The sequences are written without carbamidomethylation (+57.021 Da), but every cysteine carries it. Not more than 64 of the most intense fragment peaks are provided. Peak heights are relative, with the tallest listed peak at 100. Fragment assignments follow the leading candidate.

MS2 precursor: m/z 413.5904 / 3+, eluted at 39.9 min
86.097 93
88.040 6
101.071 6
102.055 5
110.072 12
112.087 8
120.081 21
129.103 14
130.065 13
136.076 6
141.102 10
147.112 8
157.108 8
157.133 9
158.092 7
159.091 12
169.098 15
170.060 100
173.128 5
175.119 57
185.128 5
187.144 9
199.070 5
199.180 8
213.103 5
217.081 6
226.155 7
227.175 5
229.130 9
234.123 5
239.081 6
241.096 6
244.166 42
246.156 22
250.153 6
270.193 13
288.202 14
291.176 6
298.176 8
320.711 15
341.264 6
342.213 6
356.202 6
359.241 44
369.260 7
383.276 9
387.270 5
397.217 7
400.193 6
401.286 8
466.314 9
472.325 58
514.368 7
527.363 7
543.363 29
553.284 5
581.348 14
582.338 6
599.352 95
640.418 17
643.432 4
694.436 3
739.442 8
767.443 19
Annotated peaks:
y1+ 175.119
y2+ 246.156
y3+ 359.241
y4+ 472.325
y5+ 543.363
y6+ 640.418
y6++ 320.711
b2+ 270.193
b3+ 383.276
b5+ 599.352
b7+ 767.443
y1-H2O+ 157.108
y1-NH3+ 158.092
y2-NH3+ 229.130
y3-NH3+ 342.213
b4-H2O+ 466.314
b5-H2O++ 291.176
a7+ 739.442
internal-PA-CO 141.102
internal-AL-CO 157.133
internal-PA 169.098
internal-AL 185.128
internal-TD-H2O 199.070
internal-LL-CO 199.180
internal-TD 217.081
internal-LL 227.175
Imm-L/I 86.097
Imm-D 88.040
Imm-R-NH3 112.087
Candidate: RLLTDPALLAR
ID confidence: firm
PTMs: none; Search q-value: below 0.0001; Species: Frankia alni; Measured neutral mass: 1237.749 Da; Order not fixed by the main ion series: R1-L2, T4-D5

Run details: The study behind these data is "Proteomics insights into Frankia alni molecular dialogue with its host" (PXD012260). Sample species: Frankia alni ACN14a. Sample conditions: strain: ACN14a. The peptides come from proteins digested with trypsin. Spectra were acquired on Q Exactive.